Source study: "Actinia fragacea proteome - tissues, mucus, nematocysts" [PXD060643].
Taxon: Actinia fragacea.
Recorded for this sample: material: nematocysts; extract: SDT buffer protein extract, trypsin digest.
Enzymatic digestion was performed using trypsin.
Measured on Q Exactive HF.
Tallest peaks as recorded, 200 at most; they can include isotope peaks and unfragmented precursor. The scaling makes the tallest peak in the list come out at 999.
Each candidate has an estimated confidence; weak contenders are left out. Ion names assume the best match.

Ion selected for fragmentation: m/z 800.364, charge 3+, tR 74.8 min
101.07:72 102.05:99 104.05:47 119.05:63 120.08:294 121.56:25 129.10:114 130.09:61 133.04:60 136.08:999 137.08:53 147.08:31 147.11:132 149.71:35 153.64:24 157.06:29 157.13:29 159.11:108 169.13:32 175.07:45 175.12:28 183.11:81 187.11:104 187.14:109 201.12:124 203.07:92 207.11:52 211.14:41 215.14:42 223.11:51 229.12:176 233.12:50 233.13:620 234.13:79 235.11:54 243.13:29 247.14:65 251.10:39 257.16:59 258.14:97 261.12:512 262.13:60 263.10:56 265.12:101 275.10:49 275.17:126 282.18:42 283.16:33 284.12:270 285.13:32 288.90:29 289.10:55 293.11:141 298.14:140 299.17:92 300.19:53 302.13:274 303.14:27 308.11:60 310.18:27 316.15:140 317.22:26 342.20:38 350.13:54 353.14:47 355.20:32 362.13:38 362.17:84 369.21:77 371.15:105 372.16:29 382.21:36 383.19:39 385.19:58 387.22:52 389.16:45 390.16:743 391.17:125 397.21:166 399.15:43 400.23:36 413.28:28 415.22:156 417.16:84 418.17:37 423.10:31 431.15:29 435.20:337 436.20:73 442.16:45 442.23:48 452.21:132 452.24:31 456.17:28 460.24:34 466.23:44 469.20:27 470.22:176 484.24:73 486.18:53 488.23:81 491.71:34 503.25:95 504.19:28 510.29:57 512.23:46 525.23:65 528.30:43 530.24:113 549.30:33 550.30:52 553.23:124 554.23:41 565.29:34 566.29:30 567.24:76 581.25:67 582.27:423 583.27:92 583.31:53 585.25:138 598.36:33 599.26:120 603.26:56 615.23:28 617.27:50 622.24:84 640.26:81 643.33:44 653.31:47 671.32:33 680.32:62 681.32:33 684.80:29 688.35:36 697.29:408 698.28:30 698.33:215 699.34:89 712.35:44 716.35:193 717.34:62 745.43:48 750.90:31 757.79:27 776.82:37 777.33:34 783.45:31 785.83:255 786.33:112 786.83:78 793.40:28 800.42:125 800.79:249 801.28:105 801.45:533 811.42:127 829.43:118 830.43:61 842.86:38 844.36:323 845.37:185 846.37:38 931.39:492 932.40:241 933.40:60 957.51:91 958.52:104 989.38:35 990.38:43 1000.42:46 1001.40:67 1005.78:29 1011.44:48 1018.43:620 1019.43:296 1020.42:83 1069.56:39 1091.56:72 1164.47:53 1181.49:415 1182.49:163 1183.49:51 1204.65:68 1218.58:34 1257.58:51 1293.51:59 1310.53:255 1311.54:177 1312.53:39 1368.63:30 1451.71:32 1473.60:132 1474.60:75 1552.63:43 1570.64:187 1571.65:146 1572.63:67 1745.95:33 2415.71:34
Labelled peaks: 147.11 [y1 +K] | 275.17 [y2 +Q] | 435.20 [y3 +C(+57.02)] | 582.27 [y4 +F] | 697.29 [y5 +D] | 844.36 [y6 +F] | 931.39 [y7 +S] | 1018.43 [y8 +S] | 1181.49 [y9 +Y] | 1310.53 [y10 +E] | 1473.60 [y11 +Y] | 1570.64 [y12 +P] | 785.83 [y12++] | 229.12 [b2 +LD] | 316.15 [b3 +S] | 415.22 [b4 +V] | 530.24 [b5 +D] | 617.27 [b6 +S] | 716.35 [b7 +V] | 829.43 [b8 +I] | 1218.58 [b11 +PYE] | 129.10 [y1-H2O] | 130.09 [y1-NH3] | 257.16 [y2-H2O] | 258.14 [y2-NH3] | 418.17 [y3-NH3] | 1000.42 [y8-H2O] | 1001.40 [y8-NH3] | 1164.47 [y9-NH3] | 1293.51 [y10-NH3] | 1552.63 [y12-H2O] | 776.82 [y12-H2O++] | 298.14 [b3-H2O] | 397.21 [b4-H2O] | 512.23 [b5-H2O] | 599.26 [b6-H2O] | 698.33 [b7-H2O] | 811.42 [b8-H2O] | 201.12 [a2] | 387.22 [a4] | 688.35 [a7] | 147.08 [int SS-CO] | 157.06 [int SS-H2O] | 159.11 [int SV-CO] | 175.07 [int SS] | 187.11 [int SV] | 203.07 [int DS] | 207.11 [int SF-CO] | 211.14 [int IP] | 223.11 [int YS-CO] | 233.13 [int PY-CO] | 235.11 [int SF] | 251.10 [int YS] | 261.12 [int PY] | 263.10 [int FD] | 265.12 [int YE-CO] | 275.10 [int YE-H2O] | 282.18 [int SVI-H2O] | 284.12 [int DSV-H2O] | 289.10 [int C(+57.02)Q] | 293.11 [int YE] | 300.19 [int SVI] | 302.13 [int DSV] | 308.11 [int FC(+57.02)] | 350.13 [int SFD] | 372.16 [int PYE-H2O] | 389.16 [int SVDS] | 390.16 [int PYE] | 417.16 [int DSVD] | 456.17 [int YEY] | 503.25 [int IPYE] | 553.23 [int PYEY] | 640.26 [int PYEYS] | 101.07 [imm. Q] | 102.05 [imm. E] | 120.08 [imm. F] | 133.04 [imm. C(cam)] | 136.08 [imm. Y] | 137.08 [imm. Y M+1] | 234.13 [int PY-CO M+1] | 262.13 [int PY M+1] | 285.13 [int DSV-H2O M+1] | 303.14 [int DSV M+1] | 391.17 [int PYE M+1] | 436.20 [y3 M+1] | 554.23 [int PYEY M+1] | 583.27 [y4 M+1] | 699.34 [b7-H2O M+1] | 717.34 [b7 M+1] | 786.33 [y12++ M+1] | 786.83 [y12++ M+2] | 830.43 [b8 M+1] | 845.37 [y6 M+1] | 846.37 [y6 M+2] | 932.40 [y7 M+1] | 933.40 [y7 M+2] | 1019.43 [y8 M+1] | 1182.49 [y9 M+1] | 1183.49 [y9 M+2] | 1311.54 [y10 M+1] | 1474.60 [y11 M+1] | 1571.65 [y12 M+1]
Sequence: LDSVDSVIPYEYSSFDFC(+57.02)QK (confident)
Modified residues: carbamidomethylation on C18; Chemical formula: C108H155N23O37S; Theoretical neutral mass: 2398.0675 Da; Cleavages seen: 18 of 19; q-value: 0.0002; Protein: Transmembrane 9 superfamily member (LOC116292365, A0A6P8HI33); Measured neutral mass: 2398.070 Da; Residues whose order the peaks leave open: L1-D2